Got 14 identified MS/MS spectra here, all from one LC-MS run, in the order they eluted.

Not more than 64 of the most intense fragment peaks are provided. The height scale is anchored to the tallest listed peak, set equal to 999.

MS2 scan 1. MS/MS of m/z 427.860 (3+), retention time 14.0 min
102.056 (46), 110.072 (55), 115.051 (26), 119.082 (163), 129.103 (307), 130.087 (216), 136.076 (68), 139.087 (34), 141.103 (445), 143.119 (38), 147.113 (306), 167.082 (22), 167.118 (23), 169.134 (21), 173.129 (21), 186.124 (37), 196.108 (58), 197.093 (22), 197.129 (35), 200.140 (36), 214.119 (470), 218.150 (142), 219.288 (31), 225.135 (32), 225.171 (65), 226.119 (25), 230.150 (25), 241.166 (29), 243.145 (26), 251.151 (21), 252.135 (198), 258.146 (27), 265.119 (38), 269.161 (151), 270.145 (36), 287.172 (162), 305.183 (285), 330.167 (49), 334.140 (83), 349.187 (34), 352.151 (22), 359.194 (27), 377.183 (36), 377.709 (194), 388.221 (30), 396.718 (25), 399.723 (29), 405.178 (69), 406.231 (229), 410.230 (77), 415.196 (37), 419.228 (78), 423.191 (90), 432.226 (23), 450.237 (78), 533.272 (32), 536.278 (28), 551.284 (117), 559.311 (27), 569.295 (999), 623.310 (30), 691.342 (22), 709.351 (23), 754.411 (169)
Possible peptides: {"K(gg)GDEDSLM(ox)EK": "90%"}
Monoisotopic mass: 1280.5554 Da; Backbone bonds with an ion: 5 of 9; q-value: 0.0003; Protein match: Dynamin-binding protein (DNMBP, Q6XZF7); Neutral mass: 1280.558 Da
Matched peaks:
- 147.113: y1 +K
- 423.191: y3 +M(ox)E
- 536.278: y4 +L
- 623.310: y5 +S
- 415.196: b3 +K(gg)GD
- 129.103: y1-18
- 130.087: y1-17
- 258.146: y2-18
- 359.194: y3-64
- 405.178: y3-18
- 559.311: y5-64
- 102.056: imm. E

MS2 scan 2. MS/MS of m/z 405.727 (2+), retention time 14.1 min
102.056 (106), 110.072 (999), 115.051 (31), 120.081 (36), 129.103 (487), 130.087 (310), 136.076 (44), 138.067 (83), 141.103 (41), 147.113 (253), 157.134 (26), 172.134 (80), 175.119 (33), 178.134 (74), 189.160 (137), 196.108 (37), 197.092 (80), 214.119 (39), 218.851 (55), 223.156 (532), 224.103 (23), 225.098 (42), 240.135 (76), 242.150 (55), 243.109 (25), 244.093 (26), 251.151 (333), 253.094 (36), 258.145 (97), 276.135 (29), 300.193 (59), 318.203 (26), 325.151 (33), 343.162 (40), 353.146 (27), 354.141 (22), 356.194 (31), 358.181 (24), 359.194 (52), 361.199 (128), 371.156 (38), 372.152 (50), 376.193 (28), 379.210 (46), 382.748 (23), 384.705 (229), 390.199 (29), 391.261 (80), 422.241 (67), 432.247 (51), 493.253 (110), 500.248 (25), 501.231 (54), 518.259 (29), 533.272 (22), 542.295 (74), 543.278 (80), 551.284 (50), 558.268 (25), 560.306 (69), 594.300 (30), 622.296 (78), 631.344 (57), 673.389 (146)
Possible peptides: {"HLQGVEK": "95%"}
Monoisotopic mass: 809.4396 Da; Backbone bonds with an ion: 4 of 6; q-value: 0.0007; Protein match: Gamma-secretase-activating protein (GSAP, A4D1B5); Neutral mass: 809.439 Da
Matched peaks:
- 147.113: y1 +K
- 432.247: y4 +GVE
- 560.306: y5 +Q
- 673.389: y6 +L
- 251.151: b2 +HL
- 379.210: b3 +Q
- 129.103: y1-18
- 130.087: y1-17
- 258.145: y2-18
- 542.295: y5-18
- 543.278: y5-17
- 361.199: b3-18
- 223.156: a2
- 242.150: int. LQ
- 102.056: imm. E
- 110.072: imm. H

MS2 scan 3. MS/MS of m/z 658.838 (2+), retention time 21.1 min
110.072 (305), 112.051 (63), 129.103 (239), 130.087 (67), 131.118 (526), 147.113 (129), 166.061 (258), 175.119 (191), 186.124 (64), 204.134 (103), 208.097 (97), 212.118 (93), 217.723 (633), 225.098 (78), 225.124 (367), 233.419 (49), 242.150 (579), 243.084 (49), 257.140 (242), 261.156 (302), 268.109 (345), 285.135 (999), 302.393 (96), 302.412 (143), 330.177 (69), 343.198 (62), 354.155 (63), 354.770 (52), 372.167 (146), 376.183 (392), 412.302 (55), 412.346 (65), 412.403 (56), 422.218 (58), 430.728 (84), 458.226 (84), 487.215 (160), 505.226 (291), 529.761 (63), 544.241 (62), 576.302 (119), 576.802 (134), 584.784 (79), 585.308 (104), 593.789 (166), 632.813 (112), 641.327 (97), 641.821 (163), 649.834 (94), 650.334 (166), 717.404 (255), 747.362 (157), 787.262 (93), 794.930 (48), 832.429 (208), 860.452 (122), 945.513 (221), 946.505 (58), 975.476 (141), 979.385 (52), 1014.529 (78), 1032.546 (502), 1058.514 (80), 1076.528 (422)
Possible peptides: {"FHSLDAASK(gg)AR": "99%"}
Monoisotopic mass: 1315.6633 Da; Backbone bonds with an ion: 6 of 10; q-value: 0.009; Protein match: Centrosome-associated protein ALMS1 (ALMS1, Q8TCU4); Neutral mass: 1315.661 Da
Matched peaks:
- 175.119: y1 +R
- 717.404: y6
- 832.429: y7 +D
- 945.513: y8 +L
- 1032.546: y9 +S
- 585.308: y10^2+ +H
- 285.135: b2 +FH
- 372.167: b3 +S
- 1014.529: y9-18
- 576.302: y10-18^2+
- 354.155: b3-18
- 257.140: a2
- 649.834: prec-18^2+
- 110.072: imm. H
- 576.802: y10-18^2+ M+1

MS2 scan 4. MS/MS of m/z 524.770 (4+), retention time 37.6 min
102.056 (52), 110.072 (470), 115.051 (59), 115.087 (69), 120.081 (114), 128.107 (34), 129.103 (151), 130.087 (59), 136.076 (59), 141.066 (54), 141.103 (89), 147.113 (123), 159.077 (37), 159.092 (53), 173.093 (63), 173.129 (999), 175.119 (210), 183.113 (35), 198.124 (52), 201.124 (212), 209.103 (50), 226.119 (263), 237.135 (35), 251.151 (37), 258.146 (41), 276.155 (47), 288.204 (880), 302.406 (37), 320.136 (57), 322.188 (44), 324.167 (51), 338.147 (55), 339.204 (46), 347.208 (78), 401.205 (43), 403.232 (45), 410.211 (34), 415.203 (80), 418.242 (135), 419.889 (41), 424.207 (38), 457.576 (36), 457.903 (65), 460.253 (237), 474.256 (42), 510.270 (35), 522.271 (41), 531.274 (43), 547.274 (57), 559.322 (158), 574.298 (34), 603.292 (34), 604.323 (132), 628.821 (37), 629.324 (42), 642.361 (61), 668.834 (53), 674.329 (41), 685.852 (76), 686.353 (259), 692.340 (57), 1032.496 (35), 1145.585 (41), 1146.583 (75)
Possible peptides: {"EAHTVTAHLTSK(gg)M(ox)VGDIR": "90%"}
Monoisotopic mass: 2095.0480 Da; Backbone bonds with an ion: 8 of 17; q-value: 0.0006; Protein match: BAI1-associated protein 3 (BAIAP3, O94812); Neutral mass: 2095.051 Da
Matched peaks:
- 175.119: y1 +R
- 288.204: y2 +I
- 403.232: y3 +D
- 460.253: y4 +G
- 559.322: y5 +V
- 338.147: b3 +EAH
- 424.207: b8^2+
- 531.274: b10^2+ +LT
- 642.361: y6-64
- 320.136: b3-18
- 692.340: b7-18
- 415.203: b8-18^2+
- 522.271: b10-18^2+
- 102.056: a1
- 173.093: a2
- 322.188: int. AHL
- 110.072: imm. H

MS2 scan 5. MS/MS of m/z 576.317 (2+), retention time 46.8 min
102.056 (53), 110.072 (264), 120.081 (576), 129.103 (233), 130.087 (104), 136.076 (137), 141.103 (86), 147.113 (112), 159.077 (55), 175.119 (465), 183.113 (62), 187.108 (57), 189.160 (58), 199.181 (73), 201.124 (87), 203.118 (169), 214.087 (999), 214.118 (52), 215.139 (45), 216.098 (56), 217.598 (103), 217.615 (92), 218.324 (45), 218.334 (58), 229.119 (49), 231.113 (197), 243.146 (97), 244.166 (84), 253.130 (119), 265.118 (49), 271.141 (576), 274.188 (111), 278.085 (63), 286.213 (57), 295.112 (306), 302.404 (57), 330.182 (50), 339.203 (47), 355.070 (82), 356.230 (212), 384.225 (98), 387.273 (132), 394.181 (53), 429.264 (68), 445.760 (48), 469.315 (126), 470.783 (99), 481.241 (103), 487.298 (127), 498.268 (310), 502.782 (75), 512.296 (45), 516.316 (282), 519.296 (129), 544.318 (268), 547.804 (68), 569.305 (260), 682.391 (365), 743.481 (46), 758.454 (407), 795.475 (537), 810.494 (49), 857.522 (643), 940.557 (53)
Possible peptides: {"FM(ox)VK(gg)EIVR": "99%"}
Monoisotopic mass: 1150.6169 Da; Backbone bonds with an ion: 7 of 7; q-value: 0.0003; Protein match: 45 kDa calcium-binding protein (SDF4, Q9BRK5); Neutral mass: 1150.619 Da
Matched peaks:
- 175.119: y1 +R
- 274.188: y2 +V
- 387.273: y3 +I
- 516.316: y4 +E
- 758.454: y5 +K(gg)
- 857.522: y6 +V
- 429.264: y6^2+
- 502.782: y7^2+ +M(ox)
- 295.112: b2 +FM(ox)
- 394.181: b3 +V
- 940.557: y7-64
- 470.783: y7-64^2+
- 231.113: b2-64
- 330.182: b3-64
- 544.318: prec-64^2+
- 102.056: imm. E
- 120.081: imm. F

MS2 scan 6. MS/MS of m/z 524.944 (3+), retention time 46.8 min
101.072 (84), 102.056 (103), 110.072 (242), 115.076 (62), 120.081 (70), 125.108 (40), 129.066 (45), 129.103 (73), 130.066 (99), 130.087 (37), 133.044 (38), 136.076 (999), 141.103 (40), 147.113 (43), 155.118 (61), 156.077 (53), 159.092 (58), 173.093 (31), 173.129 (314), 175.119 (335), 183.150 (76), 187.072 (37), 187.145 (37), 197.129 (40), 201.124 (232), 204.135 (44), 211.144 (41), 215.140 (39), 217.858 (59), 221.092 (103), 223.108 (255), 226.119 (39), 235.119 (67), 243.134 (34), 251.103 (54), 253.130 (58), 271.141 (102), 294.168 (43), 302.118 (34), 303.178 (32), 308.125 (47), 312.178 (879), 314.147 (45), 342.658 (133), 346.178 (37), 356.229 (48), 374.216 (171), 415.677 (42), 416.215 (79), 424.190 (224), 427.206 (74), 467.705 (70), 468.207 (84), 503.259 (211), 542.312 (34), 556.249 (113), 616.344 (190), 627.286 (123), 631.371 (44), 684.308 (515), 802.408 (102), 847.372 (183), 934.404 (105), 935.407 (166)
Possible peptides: {"LK(gg)WTQGELEAQR": "90%"}
Monoisotopic mass: 1571.8056 Da; Backbone bonds with an ion: 8 of 11; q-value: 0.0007; Protein match: Cilium assembly protein DZIP1L (DZIP1L, Q8IYY4); Neutral mass: 1571.810 Da
Matched peaks:
- 175.119: y1 +R
- 303.178: y2 +Q
- 374.216: y3 +A
- 503.259: y4 +E
- 616.344: y5 +L
- 802.408: y7 +GE
- 356.229: b2 +LK(gg)
- 542.312: b3 +W
- 101.072: imm. Q
- 102.056: imm. E
- 159.092: imm. W

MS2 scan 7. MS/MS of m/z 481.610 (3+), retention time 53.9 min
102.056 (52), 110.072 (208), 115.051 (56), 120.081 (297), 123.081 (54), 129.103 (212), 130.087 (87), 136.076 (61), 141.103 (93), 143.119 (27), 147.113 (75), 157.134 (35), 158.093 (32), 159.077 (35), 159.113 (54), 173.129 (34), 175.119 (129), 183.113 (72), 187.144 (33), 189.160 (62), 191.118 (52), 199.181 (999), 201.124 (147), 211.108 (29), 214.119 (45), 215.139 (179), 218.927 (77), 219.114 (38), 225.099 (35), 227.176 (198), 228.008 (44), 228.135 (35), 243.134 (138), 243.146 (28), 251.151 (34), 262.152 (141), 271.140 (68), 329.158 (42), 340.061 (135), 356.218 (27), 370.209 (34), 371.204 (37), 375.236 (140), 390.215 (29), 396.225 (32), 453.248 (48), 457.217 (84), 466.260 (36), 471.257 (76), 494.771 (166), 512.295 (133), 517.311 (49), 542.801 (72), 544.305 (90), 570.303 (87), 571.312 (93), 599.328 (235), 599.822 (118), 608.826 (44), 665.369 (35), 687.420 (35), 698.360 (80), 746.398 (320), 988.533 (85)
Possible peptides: {"LIEVK(gg)FSHLSR": "99%"}
Monoisotopic mass: 1441.8041 Da; Backbone bonds with an ion: 10 of 10; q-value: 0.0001; Protein match: Glycylpeptide N-tetradecanoyltransferase 1 (NMT1, P30419); Neutral mass: 1441.808 Da
Matched peaks:
- 175.119: y1 +R
- 262.152: y2 +S
- 375.236: y3 +L
- 512.295: y4 +H
- 599.328: y5 +S
- 746.398: y6 +F
- 988.533: y7 +K(gg)
- 494.771: y7^2+
- 544.305: y8^2+ +V
- 608.826: y9^2+ +E
- 665.369: y10^2+ +I
- 227.176: b2 +LI
- 356.218: b3 +E
- 158.093: y1-17
- 599.822: y9-18^2+
- 199.181: a2
- 173.129: int. LS-28
- 183.113: int. LS-18
- 201.124: int. LS
- 215.139: int. IE-28
- 225.099: int. SH
- 243.134: int. IE
- 251.151: int. HL
- 390.215: int. K(gg)F
- 453.248: int. EVK(gg)-18
- 471.257: int. EVK(gg)
- 102.056: imm. E
- 110.072: imm. H
- 120.081: imm. F

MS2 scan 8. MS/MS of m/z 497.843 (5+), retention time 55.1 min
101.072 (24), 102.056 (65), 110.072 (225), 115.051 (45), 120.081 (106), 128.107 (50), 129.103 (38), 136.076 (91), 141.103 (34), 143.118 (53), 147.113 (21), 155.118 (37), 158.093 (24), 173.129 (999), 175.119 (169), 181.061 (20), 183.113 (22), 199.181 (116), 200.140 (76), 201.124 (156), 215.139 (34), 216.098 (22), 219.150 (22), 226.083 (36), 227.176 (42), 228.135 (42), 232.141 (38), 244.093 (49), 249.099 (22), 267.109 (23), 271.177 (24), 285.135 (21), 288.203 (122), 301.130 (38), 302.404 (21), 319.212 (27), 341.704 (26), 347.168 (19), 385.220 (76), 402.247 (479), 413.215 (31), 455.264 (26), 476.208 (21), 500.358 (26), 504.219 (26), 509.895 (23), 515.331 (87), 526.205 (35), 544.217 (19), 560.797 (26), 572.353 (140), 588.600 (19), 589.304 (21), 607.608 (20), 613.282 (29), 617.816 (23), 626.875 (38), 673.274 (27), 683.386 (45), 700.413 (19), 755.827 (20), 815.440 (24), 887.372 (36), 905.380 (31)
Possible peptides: {"SLENYHFVDEHGK(gg)DQGINIR": "90%"}
Monoisotopic mass: 2484.1782 Da; Backbone bonds with an ion: 8 of 19; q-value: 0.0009; Protein match: Clathrin interactor 1 (CLINT1, Q14677); Neutral mass: 2484.179 Da
Matched peaks:
- 175.119: y1 +R
- 288.203: y2 +I
- 402.247: y3 +N
- 515.331: y4 +I
- 572.353: y5 +G
- 700.413: y6 +Q
- 815.440: y7 +D
- 201.124: b2 +SL
- 158.093: y1-17
- 271.177: y2-17
- 385.220: y3-17
- 683.386: y6-17
- 617.816: y10-17^2+
- 183.113: b2-18
- 173.129: a2
- 200.140: int. IN-28
- 216.098: int. EN-28
- 226.083: int. EN-18
- 228.135: int. IN
- 244.093: int. EN
- 249.099: int. EH-18
- 267.109: int. EH
- 285.135: int. HF
- 301.130: int. YH
- 413.215: int. QGIN
- 544.217: int. ENYH
- 101.072: imm. Q
- 102.056: imm. E
- 110.072: imm. H
- 120.081: imm. F
- 136.076: imm. Y

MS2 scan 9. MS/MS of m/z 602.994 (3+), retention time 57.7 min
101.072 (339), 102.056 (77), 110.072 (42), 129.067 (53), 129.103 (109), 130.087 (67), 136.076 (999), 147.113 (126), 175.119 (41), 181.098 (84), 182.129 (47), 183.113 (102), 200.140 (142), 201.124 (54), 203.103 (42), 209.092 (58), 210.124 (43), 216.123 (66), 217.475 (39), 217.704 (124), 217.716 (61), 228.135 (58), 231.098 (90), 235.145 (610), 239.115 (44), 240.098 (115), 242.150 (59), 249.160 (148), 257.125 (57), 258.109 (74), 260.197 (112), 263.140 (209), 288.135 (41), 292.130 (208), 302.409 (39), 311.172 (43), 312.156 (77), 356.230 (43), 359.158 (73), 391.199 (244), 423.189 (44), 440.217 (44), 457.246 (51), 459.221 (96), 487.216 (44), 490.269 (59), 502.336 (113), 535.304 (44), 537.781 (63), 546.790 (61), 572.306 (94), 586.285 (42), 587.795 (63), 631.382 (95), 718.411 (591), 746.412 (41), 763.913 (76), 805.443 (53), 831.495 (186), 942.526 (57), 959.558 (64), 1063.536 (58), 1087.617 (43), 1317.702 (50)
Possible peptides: {"VYQVTEQQISEK(gg)LK": "99%"}
Monoisotopic mass: 1805.9523 Da; Backbone bonds with an ion: 11 of 13; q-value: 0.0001; Protein match: Transport and Golgi organization protein 1 homolog (MIA3, Q5JRA6); Neutral mass: 1805.960 Da
Matched peaks:
- 147.113: y1 +K
- 260.197: y2 +L
- 502.336: y3 +K(gg)
- 631.382: y4 +E
- 718.411: y5 +S
- 831.495: y6 +I
- 959.558: y7 +Q
- 1087.617: y8 +Q
- 1317.702: y10 +TE
- 263.140: b2 +VY
- 391.199: b3 +Q
- 490.269: b4 +V
- 129.103: y1-18
- 130.087: y1-17
- 942.526: y7-17
- 535.304: y8-18^2+
- 763.913: y12-18^2+
- 235.145: a2
- 183.113: int. VT-18
- 200.140: int. QV-28
- 201.124: int. VT
- 203.103: int. TE-28
- 228.135: int. QV
- 231.098: int. TE
- 240.098: int. EQ-18
- 242.150: int. QI
- 257.125: int. QQ
- 258.109: int. EQ
- 292.130: int. YQ
- 356.230: int. K(gg)L
- 359.158: int. TEQ
- 459.221: int. SEK(gg)
- 487.216: int. TEQQ
- 572.306: int. ISEK(gg)
- 101.072: imm. Q
- 102.056: imm. E
- 136.076: imm. Y

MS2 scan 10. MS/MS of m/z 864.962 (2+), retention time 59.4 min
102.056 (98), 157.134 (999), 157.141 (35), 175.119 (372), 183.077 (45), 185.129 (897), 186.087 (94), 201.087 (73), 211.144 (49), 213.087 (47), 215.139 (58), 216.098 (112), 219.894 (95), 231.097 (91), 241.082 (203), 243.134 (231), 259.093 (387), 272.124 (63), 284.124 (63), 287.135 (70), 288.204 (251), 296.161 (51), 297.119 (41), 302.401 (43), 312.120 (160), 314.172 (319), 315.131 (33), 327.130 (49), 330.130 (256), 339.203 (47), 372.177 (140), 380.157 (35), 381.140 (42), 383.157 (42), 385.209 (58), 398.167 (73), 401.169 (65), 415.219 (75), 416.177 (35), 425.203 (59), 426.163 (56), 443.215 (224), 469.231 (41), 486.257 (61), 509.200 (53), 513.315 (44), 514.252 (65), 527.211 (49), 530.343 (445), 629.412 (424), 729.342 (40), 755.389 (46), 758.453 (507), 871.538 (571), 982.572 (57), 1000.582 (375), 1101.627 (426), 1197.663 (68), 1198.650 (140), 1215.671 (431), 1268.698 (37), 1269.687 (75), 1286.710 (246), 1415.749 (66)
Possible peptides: {"ALEEANTELEVK(gg)IR": "99%"}
Monoisotopic mass: 1727.9054 Da; Backbone bonds with an ion: 12 of 13; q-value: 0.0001; Protein match: Keratin, type I cytoskeletal 17 (KRT17, Q04695); Neutral mass: 1727.909 Da
Matched peaks:
- 175.119: y1 +R
- 288.204: y2 +I
- 530.343: y3 +K(gg)
- 629.412: y4 +V
- 758.453: y5 +E
- 871.538: y6 +L
- 1000.582: y7 +E
- 1101.627: y8 +T
- 1215.671: y9 +N
- 1286.710: y10 +A
- 1415.749: y11 +E
- 185.129: b2 +AL
- 314.172: b3 +E
- 443.215: b4 +E
- 514.252: b5 +A
- 729.342: b7 +NT
- 513.315: y3-17
- 982.572: y7-18
- 1197.663: y9-18
- 1198.650: y9-17
- 1268.698: y10-18
- 1269.687: y10-17
- 296.161: b3-18
- 425.203: b4-18
- 157.134: a2
- 415.219: a4
- 486.257: a5
- 183.077: int. EA-18
- 186.087: int. AN
- 201.087: int. EA
- 213.087: int. TE-18
- 215.139: int. LE-28
- 216.098: int. NT
- 231.097: int. TE
- 241.082: int. EE-18
- 243.134: int. LE
- 259.093: int. EE
- 287.135: int. ANT
- 297.119: int. EAN-18
- 312.120: int. EEA-18
- 315.131: int. EAN
- 330.130: int. EEA
- 372.177: int. LEE
- 416.177: int. EANT
- 102.056: imm. E

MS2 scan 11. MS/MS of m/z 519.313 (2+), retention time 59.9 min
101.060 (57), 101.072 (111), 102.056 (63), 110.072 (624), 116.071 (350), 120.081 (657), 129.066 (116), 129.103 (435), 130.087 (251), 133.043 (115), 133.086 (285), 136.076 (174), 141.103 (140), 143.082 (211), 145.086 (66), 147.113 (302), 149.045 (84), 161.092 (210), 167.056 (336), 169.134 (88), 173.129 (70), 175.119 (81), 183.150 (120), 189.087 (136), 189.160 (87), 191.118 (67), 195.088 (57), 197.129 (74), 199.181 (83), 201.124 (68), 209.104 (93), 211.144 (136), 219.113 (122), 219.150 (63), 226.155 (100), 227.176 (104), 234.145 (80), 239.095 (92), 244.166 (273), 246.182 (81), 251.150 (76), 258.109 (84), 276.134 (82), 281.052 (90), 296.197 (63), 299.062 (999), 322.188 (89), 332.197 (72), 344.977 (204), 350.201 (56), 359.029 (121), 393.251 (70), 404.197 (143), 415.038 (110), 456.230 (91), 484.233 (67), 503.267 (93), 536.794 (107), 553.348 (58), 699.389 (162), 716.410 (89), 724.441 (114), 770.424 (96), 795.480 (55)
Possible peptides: {"K(gg)AFALFVK": "99%"}
Monoisotopic mass: 1036.6070 Da; Backbone bonds with an ion: 5 of 7; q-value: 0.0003; Protein match: Thiosulfate sulfurtransferase/rhodanese-like domain-containing protein 2 (TSTD2, Q5T7W7); Neutral mass: 1036.611 Da
Matched peaks:
- 147.113: y1 +K
- 246.182: y2 +V
- 393.251: y3 +F
- 724.441: y6 +FAL
- 795.480: y7 +A
- 129.103: y1-18
- 130.087: y1-17
- 120.081: imm. F

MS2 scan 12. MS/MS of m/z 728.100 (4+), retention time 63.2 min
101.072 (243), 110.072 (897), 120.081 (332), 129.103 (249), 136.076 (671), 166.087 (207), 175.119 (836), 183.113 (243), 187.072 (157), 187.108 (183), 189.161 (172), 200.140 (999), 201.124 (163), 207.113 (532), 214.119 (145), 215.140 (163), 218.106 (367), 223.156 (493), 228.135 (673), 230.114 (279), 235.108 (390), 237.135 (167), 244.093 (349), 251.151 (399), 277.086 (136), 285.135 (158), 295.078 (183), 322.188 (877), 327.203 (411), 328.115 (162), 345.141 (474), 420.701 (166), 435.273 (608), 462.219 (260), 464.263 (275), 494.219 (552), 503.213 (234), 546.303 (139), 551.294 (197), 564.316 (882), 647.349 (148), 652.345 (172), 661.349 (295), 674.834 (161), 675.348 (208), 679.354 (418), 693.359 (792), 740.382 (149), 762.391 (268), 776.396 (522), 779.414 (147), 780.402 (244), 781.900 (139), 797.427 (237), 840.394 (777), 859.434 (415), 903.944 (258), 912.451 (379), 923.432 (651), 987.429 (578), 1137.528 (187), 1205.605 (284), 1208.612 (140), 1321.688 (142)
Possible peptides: {"NLVHSGATK(gg)GEISATQDVM(ox)M(ox)EEIFR": "99%"}
Monoisotopic mass: 2908.3695 Da; Backbone bonds with an ion: 17 of 24; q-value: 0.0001; Protein match: Bleomycin hydrolase (BLMH, Q13867); Neutral mass: 2908.371 Da
Matched peaks:
- 175.119: y1 +R
- 322.188: y2 +F
- 435.273: y3 +I
- 564.316: y4 +E
- 693.359: y5 +E
- 840.394: y6 +M(ox)
- 420.701: y6^2+
- 987.429: y7 +M(ox)
- 494.219: y7^2+
- 228.135: b2 +NL
- 327.203: b3 +V
- 464.263: b4 +H
- 551.294: b5 +S
- 679.354: b7 +GA
- 780.402: b8 +T
- 1208.612: b11 +K(gg)GE
- 1321.688: b12 +I
- 661.349: b12^2+
- 740.382: b14^2+ +SA
- 912.451: b17^2+ +TQD
- 546.303: y4-18
- 675.348: y5-18
- 776.396: y6-64
- 923.432: y7-64
- 462.219: y7-64^2+
- 1137.528: y9-64
- 762.391: b8-18
- 652.345: b12-18^2+
- 781.900: b15-18^2+
- 903.944: b17-17^2+
- 200.140: a2
- 183.113: int. IS-18
- 187.072: int. GE
- 201.124: int. IS
- 230.114: int. TQ
- 237.135: int. VH
- 244.093: int. QD
- 277.086: int. M(ox)E
- 295.078: int. M(ox)M(ox)
- 345.141: int. TQD
- 101.072: imm. Q
- 110.072: imm. H
- 120.081: imm. F

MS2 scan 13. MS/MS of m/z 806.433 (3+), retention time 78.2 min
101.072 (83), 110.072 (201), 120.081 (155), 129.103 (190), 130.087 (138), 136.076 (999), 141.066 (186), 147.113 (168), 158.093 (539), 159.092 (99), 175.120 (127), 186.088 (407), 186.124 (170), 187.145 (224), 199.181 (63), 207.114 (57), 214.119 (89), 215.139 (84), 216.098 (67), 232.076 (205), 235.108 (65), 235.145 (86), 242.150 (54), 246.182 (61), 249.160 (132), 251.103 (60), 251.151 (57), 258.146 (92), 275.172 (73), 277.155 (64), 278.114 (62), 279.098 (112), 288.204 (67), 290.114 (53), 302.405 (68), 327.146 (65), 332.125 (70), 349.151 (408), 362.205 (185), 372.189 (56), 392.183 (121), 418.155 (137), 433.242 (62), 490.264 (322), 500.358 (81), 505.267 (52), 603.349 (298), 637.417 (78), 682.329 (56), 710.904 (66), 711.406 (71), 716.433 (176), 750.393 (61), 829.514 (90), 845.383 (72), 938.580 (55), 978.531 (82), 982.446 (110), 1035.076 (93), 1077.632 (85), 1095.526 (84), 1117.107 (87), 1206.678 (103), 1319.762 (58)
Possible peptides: {"NAYLK(gg)EQHIETFLILGASQK": "99%"}
Monoisotopic mass: 2416.2751 Da; Backbone bonds with an ion: 14 of 19; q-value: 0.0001; Protein match: Adenylate cyclase type 6 (ADCY6, O43306); Neutral mass: 2416.277 Da
Matched peaks:
- 147.113: y1 +K
- 275.172: y2 +Q
- 362.205: y3 +S
- 433.242: y4 +A
- 490.264: y5 +G
- 603.349: y6 +L
- 716.433: y7 +I
- 829.514: y8 +L
- 1077.632: y10 +TF
- 1206.678: y11 +E
- 1319.762: y12 +I
- 978.531: y16^2+
- 1035.076: y17^2+ +L
- 186.088: b2 +NA
- 349.151: b3 +Y
- 129.103: y1-18
- 130.087: y1-17
- 258.146: y2-17
- 332.125: b3-17
- 158.093: a2
- 207.114: int. AY-28
- 216.098: int. SQ
- 235.108: int. AY
- 242.150: int. LGA
- 249.160: int. YL-28
- 251.151: int. HI
- 277.155: int. YL
- 372.189: int. K(gg)E
- 101.072: imm. Q
- 110.072: imm. H
- 120.081: imm. F
- 136.076: imm. Y

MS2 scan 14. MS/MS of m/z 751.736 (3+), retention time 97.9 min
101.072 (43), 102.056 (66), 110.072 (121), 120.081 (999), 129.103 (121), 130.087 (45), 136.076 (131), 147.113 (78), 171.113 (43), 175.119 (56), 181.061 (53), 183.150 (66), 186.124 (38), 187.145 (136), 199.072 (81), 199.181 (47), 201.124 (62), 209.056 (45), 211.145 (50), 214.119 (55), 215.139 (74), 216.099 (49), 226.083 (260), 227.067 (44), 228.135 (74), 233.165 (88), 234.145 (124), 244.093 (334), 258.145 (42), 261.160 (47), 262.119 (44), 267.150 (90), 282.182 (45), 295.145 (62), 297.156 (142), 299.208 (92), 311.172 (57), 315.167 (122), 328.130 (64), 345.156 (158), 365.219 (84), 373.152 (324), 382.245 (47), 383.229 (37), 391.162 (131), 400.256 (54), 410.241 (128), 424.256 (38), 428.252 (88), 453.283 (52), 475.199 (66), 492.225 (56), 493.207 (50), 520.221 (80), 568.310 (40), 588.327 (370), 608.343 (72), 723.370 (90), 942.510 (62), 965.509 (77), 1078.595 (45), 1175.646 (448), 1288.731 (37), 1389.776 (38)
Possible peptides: {"ENFFLGGVTLPLK(gg)DFNLSK": "99%"}
Monoisotopic mass: 2252.1841 Da; Backbone bonds with an ion: 11 of 18; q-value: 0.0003; Protein match: Phosphatidylinositol 4-phosphate 3-kinase C2 domain-containing subunit alpha (PIK3C2A, O00443); Neutral mass: 2252.186 Da
Matched peaks:
- 147.113: y1 +K
- 234.145: y2 +S
- 608.343: y5 +FNL
- 723.370: y6 +D
- 965.509: y7 +K(gg)
- 1078.595: y8 +L
- 1175.646: y9 +P
- 588.327: y9^2+
- 1288.731: y10 +L
- 1389.776: y11 +T
- 244.093: b2 +EN
- 391.162: b3 +F
- 129.103: y1-18
- 130.087: y1-17
- 226.083: b2-18
- 227.067: b2-17
- 373.152: b3-18
- 520.221: b4-18
- 102.056: a1
- 216.099: a2
- 171.113: int. LG
- 183.150: int. LP-28
- 187.145: int. TL-28
- 201.124: int. VT
- 211.145: int. LP
- 214.119: int. GGV
- 215.139: int. TL
- 228.135: int. NL
- 233.165: int. FL-28
- 258.145: int. GVT
- 261.160: int. FL
- 262.119: int. NF
- 267.150: int. FF-28
- 295.145: int. FF
- 297.156: int. NLS-18
- 315.167: int. NLS
- 453.283: int. PLK(gg)
- 568.310: int. PLK(gg)D
- 120.081: imm. F

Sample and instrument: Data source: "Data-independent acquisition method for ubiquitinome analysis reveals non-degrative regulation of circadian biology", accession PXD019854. The sample was sourced from Homo sapiens. Sample details: strain: U2OS; material: cells; treatment: MG132 (proteasome inhibitor); dose: 10 µM; time: 4 h; medium: DMEM with 10% fetal bovine serum; extract: diGly (K-ε-GG) antibody enrichment; fraction: pool P2. Protein digestion was performed with trypsin. Instrument and fragmentation method: Q Exactive, HCD.